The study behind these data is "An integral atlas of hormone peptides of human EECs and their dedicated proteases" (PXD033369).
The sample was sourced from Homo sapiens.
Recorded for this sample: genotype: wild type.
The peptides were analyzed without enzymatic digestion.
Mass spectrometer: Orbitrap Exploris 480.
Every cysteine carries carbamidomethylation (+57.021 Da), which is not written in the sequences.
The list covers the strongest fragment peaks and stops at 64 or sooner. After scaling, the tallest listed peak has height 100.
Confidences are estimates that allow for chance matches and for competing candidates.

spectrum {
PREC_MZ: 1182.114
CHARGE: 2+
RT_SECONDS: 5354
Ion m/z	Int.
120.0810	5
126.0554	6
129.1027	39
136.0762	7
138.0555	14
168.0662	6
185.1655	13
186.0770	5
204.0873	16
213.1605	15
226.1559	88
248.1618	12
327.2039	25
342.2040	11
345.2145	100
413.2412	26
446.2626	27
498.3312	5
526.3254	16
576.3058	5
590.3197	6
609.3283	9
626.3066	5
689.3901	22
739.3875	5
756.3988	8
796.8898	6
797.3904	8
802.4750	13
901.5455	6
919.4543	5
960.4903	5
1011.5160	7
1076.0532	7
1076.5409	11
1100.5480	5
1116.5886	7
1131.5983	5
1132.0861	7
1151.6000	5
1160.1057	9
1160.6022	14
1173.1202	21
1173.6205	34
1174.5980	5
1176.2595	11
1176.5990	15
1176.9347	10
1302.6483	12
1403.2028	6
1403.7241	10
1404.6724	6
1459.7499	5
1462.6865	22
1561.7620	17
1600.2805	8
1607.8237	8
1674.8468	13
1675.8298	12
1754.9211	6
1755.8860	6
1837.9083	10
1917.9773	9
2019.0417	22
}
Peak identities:
| m/z | ion |
|---|---|
| 248.1618 | y2 |
| 345.2145 | y3 |
| 446.2626 | y4 |
| 609.3283 | y5 |
| 756.3988 | y6 |
| 960.4903 | y8 |
| 1116.5886 | y9 |
| 1302.6483 | y11 |
| 1462.6865 | y12 |
| 1561.7620 | y13 |
| 1674.8468 | y14 |
| 1837.9083 | y15 |
| 919.4543 | y15^2 |
| 1011.5160 | y17^2 |
| 213.1605 | b2 |
| 342.2040 | b3 |
| 413.2412 | b4 |
| 526.3254 | b5 |
| 689.3901 | b6 |
| 802.4750 | b7 |
| 901.5455 | b8 |
| 1607.8237 | b14 |
| 1754.9211 | b15 |
| 1917.9773 | b16 |
| 327.2039 | y3-H2O |
| 185.1655 | a2 |
| 498.3312 | a5 |
| 1173.1202 | precursor-H2O^2 |
| 226.1559 | int. PK |
| 120.0810 | immonium F |
| 136.0762 | immonium Y |
| 1173.6205 | precursor-H2O^2+i |
Shortlist:
* LVEALYLVCGERGFFYTPKT (very strong)
Modified residues: only the fixed ones | Formula: C111H167N25O30S | Explained intensity: 66% | Neutral mass: 2362.213 Da | Order not shown by the fragments: L1-V2, G10-E11, G13-F14, K19-T20